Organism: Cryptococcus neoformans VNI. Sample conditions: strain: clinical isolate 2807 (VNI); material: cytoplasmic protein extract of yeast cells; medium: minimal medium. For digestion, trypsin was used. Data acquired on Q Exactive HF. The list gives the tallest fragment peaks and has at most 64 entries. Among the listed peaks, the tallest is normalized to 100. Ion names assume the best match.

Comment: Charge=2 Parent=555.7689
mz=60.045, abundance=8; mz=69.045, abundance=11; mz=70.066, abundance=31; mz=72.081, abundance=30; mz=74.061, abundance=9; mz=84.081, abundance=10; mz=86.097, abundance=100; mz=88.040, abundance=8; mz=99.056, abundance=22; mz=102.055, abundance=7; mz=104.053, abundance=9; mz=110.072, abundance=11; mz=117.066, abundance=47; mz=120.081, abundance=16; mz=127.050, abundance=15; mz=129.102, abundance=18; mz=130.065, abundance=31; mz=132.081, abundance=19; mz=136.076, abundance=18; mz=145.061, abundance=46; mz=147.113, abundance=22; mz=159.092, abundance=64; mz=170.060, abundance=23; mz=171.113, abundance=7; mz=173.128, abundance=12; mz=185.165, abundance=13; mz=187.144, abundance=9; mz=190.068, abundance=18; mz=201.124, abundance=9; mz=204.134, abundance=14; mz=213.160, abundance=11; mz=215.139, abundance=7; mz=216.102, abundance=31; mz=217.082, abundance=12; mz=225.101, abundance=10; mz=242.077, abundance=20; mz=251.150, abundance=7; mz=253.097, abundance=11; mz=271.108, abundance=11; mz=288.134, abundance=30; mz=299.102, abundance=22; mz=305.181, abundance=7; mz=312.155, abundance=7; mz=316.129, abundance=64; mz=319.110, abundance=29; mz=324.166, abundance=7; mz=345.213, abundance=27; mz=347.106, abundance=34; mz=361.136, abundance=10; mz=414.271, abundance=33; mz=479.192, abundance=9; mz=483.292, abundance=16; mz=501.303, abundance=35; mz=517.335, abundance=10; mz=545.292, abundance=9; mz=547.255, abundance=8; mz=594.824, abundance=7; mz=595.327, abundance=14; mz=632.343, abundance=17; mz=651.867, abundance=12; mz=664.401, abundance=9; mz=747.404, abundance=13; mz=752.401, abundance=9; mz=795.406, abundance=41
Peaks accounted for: 147.11 = y1, 204.13 = y2, 414.27 = y4, 501.30 = y5, 632.34 = y6, 795.41 = y7, 316.13 = b2, 479.19 = b3, 129.10 = y1-H2O, 483.29 = y5-H2O, 288.13 = a2, 547.26 = prec-NH3++, 171.11 = internal LG, 60.05 = immonium S, 70.07 = immonium P, 84.08 = immonium K-NH3, 86.10 = immonium L/I, 102.06 = immonium E, 104.05 = immonium M, 136.08 = immonium Y, 159.09 = immonium W
Matches:
1. WEYMSPLGK | very high
Mods: none; Monoisotopic mass: 1109.5216 Da; Share of listed intensity explained: 45%; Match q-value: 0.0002; Source protein: coproporphyrinogen oxidase (CNAG_02460, J9VRX8); Location: 402-410; Observed mass: 1109.523 Da; Order not shown by the fragments: W1-E2, P6-L7